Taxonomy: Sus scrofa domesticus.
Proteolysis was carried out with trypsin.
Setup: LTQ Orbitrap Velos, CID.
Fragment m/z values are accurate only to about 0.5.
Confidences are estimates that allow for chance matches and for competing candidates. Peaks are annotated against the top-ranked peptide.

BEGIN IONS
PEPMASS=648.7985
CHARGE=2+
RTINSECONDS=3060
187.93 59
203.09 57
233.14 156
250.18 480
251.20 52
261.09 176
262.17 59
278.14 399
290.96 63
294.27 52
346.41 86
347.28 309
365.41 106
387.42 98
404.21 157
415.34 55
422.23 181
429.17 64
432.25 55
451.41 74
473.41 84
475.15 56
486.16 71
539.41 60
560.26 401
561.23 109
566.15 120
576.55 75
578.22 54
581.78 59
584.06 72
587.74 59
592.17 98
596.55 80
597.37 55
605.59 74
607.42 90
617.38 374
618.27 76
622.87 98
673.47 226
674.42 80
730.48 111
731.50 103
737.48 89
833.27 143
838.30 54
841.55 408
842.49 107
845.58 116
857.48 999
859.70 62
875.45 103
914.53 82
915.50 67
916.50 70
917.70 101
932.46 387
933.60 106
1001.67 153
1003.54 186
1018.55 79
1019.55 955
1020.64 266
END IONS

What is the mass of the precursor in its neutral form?
Neutral mass = 2 × (m/z − 1.00728) = 1295.582 Da.

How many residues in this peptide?
It has 10 residues.

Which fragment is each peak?
473.41 y3, 560.26 y4, 673.47 y5, 875.45 y6, 932.46 y7, 1019.55 y8, 278.14 b2, 422.23 b4, 737.48 b6, 914.53 y7-H2O, 261.09 b2-NH3, 347.28 b3-H2O, 404.21 b4-H2O, 250.18 a2, 561.23 y4 13C, 674.42 y5 13C, 933.60 y7 13C, 1020.64 y8 13C

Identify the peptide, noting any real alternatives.
NYSGW[+15.9949]ISYYK, probability 0.90

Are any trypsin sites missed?
No site was missed.

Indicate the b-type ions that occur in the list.
b2, b4 and b6.

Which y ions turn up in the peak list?
y3, y4, y5, y6, y7 and y8.

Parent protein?
Seminal plasma sperm motility inhibitor (SPMI, Q28920), residues 36 to 45; the same sequence is also encoded elsewhere (other genes: 13).